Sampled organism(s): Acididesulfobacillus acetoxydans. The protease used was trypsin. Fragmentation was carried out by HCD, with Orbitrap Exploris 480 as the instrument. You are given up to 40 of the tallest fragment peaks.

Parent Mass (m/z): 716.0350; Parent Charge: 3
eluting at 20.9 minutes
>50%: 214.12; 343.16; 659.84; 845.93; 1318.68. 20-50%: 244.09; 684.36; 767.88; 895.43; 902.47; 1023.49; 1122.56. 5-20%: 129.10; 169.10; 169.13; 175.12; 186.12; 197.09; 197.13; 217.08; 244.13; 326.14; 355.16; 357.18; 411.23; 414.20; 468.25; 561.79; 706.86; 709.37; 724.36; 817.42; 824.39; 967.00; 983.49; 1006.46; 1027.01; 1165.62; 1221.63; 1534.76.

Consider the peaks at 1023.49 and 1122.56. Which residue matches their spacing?
The distance between the peaks is 99.07, which fits the residue mass of valine (V), 99.07.

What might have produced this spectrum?
VNELGVSEPVVQADYQKDR [secure]

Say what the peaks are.
int(PV-CO) = 169.13; y1 = 175.12; a2 = 186.12; b2-NH3 = 197.09; int(PV) = 197.13; b2 = 214.12; int(SE) = 217.08; int(NE) = 244.09; int(KD) = 244.13; b3-NH3 = 326.14; b3 = 343.16; int(NEL) = 357.18; int(NELG) = 414.20; y9^2 = 561.79; y11^2 = 659.84; y5 = 709.37; y12^2 = 724.36; y13^2 = 767.88; y14^2 = 817.42; y6 = 824.39; y15^2 = 845.93; y7 = 895.43; y16^2 = 902.47; y17^2 = 967.00; y8-NH3 = 1006.46; y8 = 1023.49; y9 = 1122.56; y10 = 1221.63; y11 = 1318.68; y13 = 1534.76